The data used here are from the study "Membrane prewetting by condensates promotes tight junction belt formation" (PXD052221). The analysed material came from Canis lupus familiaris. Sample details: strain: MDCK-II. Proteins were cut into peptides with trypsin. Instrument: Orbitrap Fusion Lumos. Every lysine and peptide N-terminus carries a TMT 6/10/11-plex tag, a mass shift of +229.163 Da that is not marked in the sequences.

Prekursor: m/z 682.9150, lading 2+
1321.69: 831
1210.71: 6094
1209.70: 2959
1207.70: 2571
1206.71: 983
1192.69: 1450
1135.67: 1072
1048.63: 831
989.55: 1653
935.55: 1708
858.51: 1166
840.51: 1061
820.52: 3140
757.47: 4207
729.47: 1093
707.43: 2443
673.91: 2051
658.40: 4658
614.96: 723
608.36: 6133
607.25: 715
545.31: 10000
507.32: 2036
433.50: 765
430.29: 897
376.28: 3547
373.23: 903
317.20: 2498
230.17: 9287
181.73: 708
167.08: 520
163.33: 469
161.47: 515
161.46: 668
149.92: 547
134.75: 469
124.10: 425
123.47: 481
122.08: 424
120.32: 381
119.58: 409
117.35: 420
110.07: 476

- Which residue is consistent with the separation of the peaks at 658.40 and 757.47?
  The gap is 99.07, which matches valine (V), residue mass 99.07.

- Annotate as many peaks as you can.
  230.17 → tag ion
317.20 → b1
376.28 → y1
430.29 → b2
507.32 → y2
545.31 → b3
608.36 → y3
658.40 → b4
673.91 → p-H2O++
707.43 → y4
729.47 → a5
757.47 → b5
820.52 → y5
840.51 → b6-H2O
858.51 → b6
935.55 → y6
989.55 → b7
1048.63 → y7

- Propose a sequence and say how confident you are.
  SLDLVTMK, 0.99

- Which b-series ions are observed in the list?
  b1, b2, b3, b4, b5, b6 and b7.

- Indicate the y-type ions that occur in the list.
  y1, y2, y3, y4, y5, y6 and y7.

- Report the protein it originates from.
  Septin 11 (SEPTIN11, A0A8C0NX27), residues 660 to 667; it is shared, with other genes numbering 4.